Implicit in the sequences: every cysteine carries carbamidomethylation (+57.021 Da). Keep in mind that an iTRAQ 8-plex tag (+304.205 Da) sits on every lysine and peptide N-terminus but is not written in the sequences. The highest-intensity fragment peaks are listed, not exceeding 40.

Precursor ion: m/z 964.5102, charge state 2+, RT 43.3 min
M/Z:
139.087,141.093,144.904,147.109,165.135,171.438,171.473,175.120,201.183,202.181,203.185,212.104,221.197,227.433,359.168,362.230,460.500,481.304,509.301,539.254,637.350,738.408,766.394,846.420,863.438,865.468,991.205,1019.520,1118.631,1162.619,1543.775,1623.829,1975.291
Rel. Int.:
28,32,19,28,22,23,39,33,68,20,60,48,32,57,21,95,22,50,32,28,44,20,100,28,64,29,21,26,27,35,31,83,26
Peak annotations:
y1 +R 175.12
y4 +YNS 539.25
y7 +PNI 863.44
b1 +G 362.23
b2 +F 509.30
b3 +Q 637.35
b4 +E 766.39
b5 +V 865.47
b8 +VTP 1162.62
y3-NH3 359.17
y7-NH3 846.42
a2 481.30
a4 738.41
PN internal 212.10
Best match: GFQEVVTPNIYNSR, probability 99%
Mods: only the fixed ones
Elemental formula: C79[13C]7H134N23[15N]O26
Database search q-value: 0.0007
Observed mass: 1927.006 Da
Residues the ladder does not order: V6-T7, N9-I10, Y11-S13

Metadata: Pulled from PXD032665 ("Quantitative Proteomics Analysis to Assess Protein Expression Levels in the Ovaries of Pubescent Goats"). Source organism: Capra hircus. Sample conditions: strain: Anhui white goat; material: ovary; itraq mix: prepubertal and pubertal ovaries. The enzyme used for digestion was trypsin. Note that the instrument was Q Exactive HF.